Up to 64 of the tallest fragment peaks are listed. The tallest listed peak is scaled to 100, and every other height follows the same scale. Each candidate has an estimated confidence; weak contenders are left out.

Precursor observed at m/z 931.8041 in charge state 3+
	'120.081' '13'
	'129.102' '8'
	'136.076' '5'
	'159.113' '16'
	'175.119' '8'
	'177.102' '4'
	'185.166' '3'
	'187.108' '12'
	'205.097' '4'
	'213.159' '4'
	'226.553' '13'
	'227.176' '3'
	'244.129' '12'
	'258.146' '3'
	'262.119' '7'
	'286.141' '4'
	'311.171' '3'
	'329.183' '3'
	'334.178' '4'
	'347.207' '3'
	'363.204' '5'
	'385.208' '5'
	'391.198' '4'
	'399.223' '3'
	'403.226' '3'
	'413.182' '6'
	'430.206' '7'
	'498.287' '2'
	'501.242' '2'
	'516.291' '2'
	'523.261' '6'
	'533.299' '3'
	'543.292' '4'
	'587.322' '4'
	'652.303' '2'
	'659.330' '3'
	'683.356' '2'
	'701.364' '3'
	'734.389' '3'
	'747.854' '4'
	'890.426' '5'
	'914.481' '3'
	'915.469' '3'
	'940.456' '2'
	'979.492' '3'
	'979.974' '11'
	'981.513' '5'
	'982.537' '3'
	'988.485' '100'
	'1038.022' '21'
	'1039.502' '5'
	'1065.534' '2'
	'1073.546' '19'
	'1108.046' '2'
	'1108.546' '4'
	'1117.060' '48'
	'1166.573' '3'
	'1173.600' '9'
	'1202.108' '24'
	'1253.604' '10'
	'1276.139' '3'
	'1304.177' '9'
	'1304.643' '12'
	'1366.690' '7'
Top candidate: SVGFGLSAVPVGVENGWISREEGYQR (prob. 99%)
Modified residues: none | Elemental formula: C124H189N35O39 | Monoisotopic mass: 2792.3882 Da | Error: +0.8 ppm | Protein: Glycoamylase-like domain-containing protein (Ferpe_0806, H9UBM9) | Species: Fervidobacterium pennivorans | Precursor neutral mass: 2792.390 Da | Order not shown by the fragments: S1-V2, P10-V11, G12-E14, N15-E21, G23-Q25
Labelled peaks: immonium F = 120.081 | immonium Y = 136.076 | a2 = 159.113 | y1 = 175.119 | int. GF-CO = 177.102 | b2 = 187.108 | int. GF = 205.097 | b3 = 244.129 | int. GLS = 258.146 | int. GFG = 262.119 | int. GVE = 286.141 | int. GLSA = 329.183 | a4 = 363.204 | int. VGVE = 385.208 | b4 = 391.198 | b5-H2O = 430.206 | y4 = 523.261 | b6-H2O = 543.292 | y5 = 652.303 | b8-H2O = 701.364 | y12^2 = 747.854 | y15^2 = 890.426 | y17-H2O^2 = 979.492 | y17-NH3^2 = 979.974 | y17^2 = 988.485 | y18^2 = 1038.022 | y19^2 = 1073.546 | y20-H2O^2 = 1108.046 | y20-NH3^2 = 1108.546 | y20^2 = 1117.060 | y21^2 = 1173.600 | y22^2 = 1202.108

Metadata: The biological source of the sample is Fervidobacterium pennivorans DSM 9078. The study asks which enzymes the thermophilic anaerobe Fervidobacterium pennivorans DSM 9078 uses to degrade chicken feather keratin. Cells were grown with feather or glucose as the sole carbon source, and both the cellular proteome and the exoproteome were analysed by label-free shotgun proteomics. The sample: strain: DSM 9078; genome: CP003260. Enzyme: trypsin. Spectra were acquired on Orbitrap Exploris 480.